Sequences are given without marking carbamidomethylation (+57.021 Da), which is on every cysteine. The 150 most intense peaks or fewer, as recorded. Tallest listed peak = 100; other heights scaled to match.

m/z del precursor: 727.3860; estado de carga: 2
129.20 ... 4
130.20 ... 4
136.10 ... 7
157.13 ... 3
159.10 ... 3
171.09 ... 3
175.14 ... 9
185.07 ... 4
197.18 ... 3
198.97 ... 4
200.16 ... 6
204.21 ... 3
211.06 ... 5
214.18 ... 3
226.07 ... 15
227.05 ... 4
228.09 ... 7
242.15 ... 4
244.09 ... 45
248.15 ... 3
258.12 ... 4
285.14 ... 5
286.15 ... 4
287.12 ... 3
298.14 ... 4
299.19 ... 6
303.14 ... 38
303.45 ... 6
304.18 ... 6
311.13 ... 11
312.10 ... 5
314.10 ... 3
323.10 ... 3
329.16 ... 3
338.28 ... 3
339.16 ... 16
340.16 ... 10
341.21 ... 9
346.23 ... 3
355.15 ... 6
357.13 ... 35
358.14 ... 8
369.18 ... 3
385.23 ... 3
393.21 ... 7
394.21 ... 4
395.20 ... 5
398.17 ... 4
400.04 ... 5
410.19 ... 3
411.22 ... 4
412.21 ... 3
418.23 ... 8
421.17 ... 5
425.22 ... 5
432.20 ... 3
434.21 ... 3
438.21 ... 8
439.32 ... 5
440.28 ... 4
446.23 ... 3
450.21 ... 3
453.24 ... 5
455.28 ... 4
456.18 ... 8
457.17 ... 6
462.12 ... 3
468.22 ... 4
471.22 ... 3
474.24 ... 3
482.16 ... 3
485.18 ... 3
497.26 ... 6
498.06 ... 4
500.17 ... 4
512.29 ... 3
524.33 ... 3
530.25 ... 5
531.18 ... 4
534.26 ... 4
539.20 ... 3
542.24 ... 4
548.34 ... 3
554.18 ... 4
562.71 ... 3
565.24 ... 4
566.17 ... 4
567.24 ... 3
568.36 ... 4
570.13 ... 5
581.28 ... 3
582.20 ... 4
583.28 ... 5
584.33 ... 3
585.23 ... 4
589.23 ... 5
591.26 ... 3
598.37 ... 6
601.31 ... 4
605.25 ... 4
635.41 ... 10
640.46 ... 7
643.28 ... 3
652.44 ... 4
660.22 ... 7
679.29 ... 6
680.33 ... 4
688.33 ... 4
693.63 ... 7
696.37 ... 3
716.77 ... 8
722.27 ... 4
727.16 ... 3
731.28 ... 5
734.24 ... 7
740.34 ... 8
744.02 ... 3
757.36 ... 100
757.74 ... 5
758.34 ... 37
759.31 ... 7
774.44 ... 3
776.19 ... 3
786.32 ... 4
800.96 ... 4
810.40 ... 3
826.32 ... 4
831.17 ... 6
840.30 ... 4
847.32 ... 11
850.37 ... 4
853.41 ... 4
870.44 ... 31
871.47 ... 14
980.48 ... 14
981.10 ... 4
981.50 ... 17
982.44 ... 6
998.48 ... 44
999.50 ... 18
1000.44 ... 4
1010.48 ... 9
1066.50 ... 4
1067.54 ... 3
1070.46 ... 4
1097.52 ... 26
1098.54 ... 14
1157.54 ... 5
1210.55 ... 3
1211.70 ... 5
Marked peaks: 175.14 (y1), 226.07 (b2-H2O), 244.09 (b2), 285.14 (y2-H2O), 303.14 (y2), 329.16 (a3), 339.16 (b3-H2O), 357.13 (b3), 358.14 (b3+i), 418.23 (y3), 438.21 (b4-H2O), 456.18 (b4), 643.28 (y5-NH3), 660.22 (y5), 740.34 (y6-NH3), 757.36 (y6), 853.41 (y7-NH3), 870.44 (y7), 871.47 (y7+i), 980.48 (y8-H2O), 981.50 (y8-NH3), 982.44 (y8-NH3+i), 998.48 (y8), 999.50 (y8+i), 1097.52 (y9), 1098.54 (y9+i)
Putative IDs:
  ENLVQLPLEDQR (very high, 99%)
Mods: none
Elemental formula: C62H104N18O22
Precursor error: +0.1 ppm
Matched intensity: 47%
Bonds covered: 9 of 11
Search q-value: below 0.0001
From protein: WD-40 repeat (Tery_3206, Q10ZJ8)
Species: Trichodesmium erythraeum
Measured neutral mass: 1452.757 Da

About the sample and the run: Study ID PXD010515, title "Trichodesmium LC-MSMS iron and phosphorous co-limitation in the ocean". The biological source of the sample is Trichodesmium erythraeum IMS101. Recorded for this sample: strain: IMS101. The protease used was trypsin. Instrument: Orbitrap Fusion. The fragment scans are low resolution (about ±0.5 m/z).